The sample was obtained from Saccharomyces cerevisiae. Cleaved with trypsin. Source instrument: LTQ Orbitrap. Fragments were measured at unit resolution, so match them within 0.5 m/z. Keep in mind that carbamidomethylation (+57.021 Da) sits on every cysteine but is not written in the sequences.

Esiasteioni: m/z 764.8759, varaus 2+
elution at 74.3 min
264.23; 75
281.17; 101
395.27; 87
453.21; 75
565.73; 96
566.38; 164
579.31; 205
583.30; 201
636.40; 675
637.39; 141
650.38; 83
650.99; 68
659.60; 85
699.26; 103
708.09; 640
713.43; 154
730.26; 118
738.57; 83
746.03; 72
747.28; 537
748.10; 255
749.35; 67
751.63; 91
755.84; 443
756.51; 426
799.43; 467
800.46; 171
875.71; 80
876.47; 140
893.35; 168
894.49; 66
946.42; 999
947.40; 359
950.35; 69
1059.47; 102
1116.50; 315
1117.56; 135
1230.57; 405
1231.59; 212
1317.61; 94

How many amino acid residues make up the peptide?
Peptide length = 14 residues.

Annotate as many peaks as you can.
[(281.17, "b3-H2O"), (395.27, "y3"), (453.21, "b5-NH3"), (579.31, "y5"), (583.30, "b6"), (636.40, "y6"), (637.39, "y6 13C"), (650.38, "y12-H2O 2+"), (659.60, "y12 2+"), (708.09, "y13 2+"), (730.26, "b7"), (755.84, "precursor-H2O 2+"), (799.43, "y7"), (800.46, "y7 13C"), (893.35, "b8"), (894.49, "b8 13C"), (946.42, "y8"), (947.40, "y8 13C"), (950.35, "b9"), (1059.47, "y9"), (1116.50, "y10"), (1117.56, "y10 13C"), (1230.57, "y11"), (1231.59, "y11 13C"), (1317.61, "y12")]

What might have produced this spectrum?
NPSNGIFYGPSFTK
Estimated probability: 99%
Could also be: none found